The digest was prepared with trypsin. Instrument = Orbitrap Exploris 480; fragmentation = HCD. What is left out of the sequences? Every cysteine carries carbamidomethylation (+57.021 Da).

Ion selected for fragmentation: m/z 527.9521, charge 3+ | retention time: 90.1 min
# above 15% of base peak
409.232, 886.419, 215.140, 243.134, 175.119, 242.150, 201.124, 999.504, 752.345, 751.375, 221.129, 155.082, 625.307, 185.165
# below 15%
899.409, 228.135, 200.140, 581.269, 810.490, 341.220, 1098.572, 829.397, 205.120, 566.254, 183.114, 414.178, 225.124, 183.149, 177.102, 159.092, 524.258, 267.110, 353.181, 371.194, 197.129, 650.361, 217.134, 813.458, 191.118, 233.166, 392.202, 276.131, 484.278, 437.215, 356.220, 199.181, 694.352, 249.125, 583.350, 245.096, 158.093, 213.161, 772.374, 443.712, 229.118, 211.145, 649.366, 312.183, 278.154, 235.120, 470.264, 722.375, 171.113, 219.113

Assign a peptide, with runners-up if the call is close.
LELQVIGGFTDPHR
Assignment confidence: very strong, 99%

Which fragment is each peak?
- y1-NH3, 158.093
- internal IG, 171.113
- y1, 175.119
- internal VI-CO, 185.165
- internal QV-CO, 200.140
- y3++, 205.120
- internal VI, 213.161
- a2, 215.140
- internal FT-CO, 221.129
- b2-H2O, 225.124
- internal QV, 228.135
- internal PH, 235.120
- internal LQ, 242.150
- b2, 243.134
- internal FT, 249.125
- internal LQV, 341.220
- internal ELQ-H2O, 353.181
- b3, 356.220
- internal ELQ, 371.194
- y3-NH3, 392.202
- y3, 409.232
- y8++, 443.712
- internal ELQV, 470.264
- b4, 484.278
- y4, 524.258
- b5, 583.350
- y5, 625.307
- y6, 772.374
- y7, 829.397
- y8, 886.419
- y9, 999.504
- y10, 1098.572

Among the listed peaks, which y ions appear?
y1, y3, y4, y5, y6, y7, y8, y9 and y10.

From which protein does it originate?
Protein N-terminal asparagine amidohydrolase (A0A8R2GD00), residues 122 to 135.